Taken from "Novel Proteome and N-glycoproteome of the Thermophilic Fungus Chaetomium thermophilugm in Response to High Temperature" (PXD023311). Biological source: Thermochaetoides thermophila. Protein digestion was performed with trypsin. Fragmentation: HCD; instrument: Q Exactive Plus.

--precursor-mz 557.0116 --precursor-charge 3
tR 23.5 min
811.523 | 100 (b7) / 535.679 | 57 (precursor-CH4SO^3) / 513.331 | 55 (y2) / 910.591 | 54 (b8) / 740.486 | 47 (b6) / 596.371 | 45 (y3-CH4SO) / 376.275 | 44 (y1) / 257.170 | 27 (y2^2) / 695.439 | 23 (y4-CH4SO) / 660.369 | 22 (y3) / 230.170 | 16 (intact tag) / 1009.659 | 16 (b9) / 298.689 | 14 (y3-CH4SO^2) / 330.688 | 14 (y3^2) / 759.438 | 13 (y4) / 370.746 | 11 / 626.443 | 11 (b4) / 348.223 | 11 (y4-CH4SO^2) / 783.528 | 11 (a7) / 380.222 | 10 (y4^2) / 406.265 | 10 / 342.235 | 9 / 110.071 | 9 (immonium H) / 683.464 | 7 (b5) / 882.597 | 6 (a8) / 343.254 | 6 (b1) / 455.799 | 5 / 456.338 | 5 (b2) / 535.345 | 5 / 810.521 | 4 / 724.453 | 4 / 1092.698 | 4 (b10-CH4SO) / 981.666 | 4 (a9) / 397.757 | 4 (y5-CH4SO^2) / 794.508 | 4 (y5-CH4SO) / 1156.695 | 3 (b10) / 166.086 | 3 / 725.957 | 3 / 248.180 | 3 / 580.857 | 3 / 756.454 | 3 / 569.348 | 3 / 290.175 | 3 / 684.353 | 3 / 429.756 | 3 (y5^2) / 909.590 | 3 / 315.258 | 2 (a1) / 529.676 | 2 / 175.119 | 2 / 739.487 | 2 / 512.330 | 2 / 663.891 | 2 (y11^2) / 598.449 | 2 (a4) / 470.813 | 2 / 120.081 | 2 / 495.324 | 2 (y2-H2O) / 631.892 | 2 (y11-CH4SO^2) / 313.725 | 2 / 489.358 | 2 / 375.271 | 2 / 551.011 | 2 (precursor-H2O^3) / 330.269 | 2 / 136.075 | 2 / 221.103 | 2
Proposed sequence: (+229.16)-LLGLGGAVVM(+15.99)HK(+229.16) [0.99]
Precursor error: -1.9 ppm | Cleavages seen: 10 of 11 | Protein match: DUF2433 domain-containing protein (CTHT_0043510, G0S8V0) | Protein's organism: Chaetomium thermophilum | Precursor neutral mass: 1668.013 Da | Order not fixed by the main ion series: G3-L4